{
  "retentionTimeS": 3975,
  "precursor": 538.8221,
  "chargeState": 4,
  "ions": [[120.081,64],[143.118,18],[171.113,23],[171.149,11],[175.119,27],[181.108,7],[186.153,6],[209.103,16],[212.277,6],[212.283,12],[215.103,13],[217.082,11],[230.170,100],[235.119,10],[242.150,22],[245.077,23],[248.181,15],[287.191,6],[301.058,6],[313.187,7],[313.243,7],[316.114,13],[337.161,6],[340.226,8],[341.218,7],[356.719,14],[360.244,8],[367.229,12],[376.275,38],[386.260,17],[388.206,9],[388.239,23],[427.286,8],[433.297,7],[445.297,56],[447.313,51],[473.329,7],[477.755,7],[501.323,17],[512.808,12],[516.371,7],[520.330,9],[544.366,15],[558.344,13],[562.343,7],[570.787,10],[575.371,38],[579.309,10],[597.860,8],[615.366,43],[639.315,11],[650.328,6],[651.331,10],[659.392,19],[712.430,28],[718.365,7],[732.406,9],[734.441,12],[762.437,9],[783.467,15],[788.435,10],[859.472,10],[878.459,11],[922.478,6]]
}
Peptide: SK[TMT6plex]VDEAVAVLQAHQAK[TMT6plex]
Estimated confidence: 90%
Lower-ranked matches: none
Elemental formula: C89[13C]8H164N24[15N]2O28; Bond coverage: 13 of 15; Taxon: Mus musculus; Neutral mass: 2151.259 Da; Order not fixed by the main ion series: S1-K2, L10-Q11
Peak annotations:
230.170,tag ion
242.150,int. AVA
313.187,int. LQA
316.114,int. DEA
337.161,int. QAH
341.218,int. VLQ
356.719,y4++
376.275,y1
427.286,b2-H2O
445.297,b2
447.313,y2
512.808,y7++
516.371,a3
544.366,b3
558.344,y3-NH3
562.343,y8++
575.371,y3
597.860,y9++
659.392,b4
712.430,y4
783.467,y5
788.435,b5
859.472,b6

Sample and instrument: Source species: Mus musculus. Recorded for this sample: material: liver. Digested with trypsin. Instrument for these spectra: Q Exactive HF.